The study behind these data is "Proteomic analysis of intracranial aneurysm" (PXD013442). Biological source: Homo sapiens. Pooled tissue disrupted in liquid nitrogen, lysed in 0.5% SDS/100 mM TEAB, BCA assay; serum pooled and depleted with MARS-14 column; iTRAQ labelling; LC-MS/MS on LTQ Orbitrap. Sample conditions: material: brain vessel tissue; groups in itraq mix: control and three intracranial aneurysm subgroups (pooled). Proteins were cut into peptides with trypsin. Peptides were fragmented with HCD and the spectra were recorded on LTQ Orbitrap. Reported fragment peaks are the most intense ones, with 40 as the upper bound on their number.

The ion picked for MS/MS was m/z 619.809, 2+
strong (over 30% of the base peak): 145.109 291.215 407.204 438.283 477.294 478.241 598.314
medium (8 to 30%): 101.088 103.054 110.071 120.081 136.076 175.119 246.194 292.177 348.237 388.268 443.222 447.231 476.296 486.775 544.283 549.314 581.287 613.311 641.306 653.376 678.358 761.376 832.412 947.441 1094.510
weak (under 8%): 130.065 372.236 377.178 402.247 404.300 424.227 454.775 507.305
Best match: [iTRAQ4plex]-FDAYC[Carbamidomethyl]FK[iTRAQ4plex]
Probability correct: 99%
Formula: C53[13C]6H83N11[15N]2O14S | Cleavages seen: 6 of 6 | Species: Homo sapiens | Measured neutral mass: 1237.603 Da | Order taken from the database: none
Fragment assignments: 120.081 [imm. F], 136.076 [imm. Y], 145.109 [intact tag], 291.215 [y1], 292.177 [b1], 407.204 [b2], 438.283 [y2], 478.241 [b3], 581.287 [y3-NH3], 598.314 [y3], 613.311 [a4], 641.306 [b4], 761.376 [y4], 832.412 [y5], 947.441 [y6]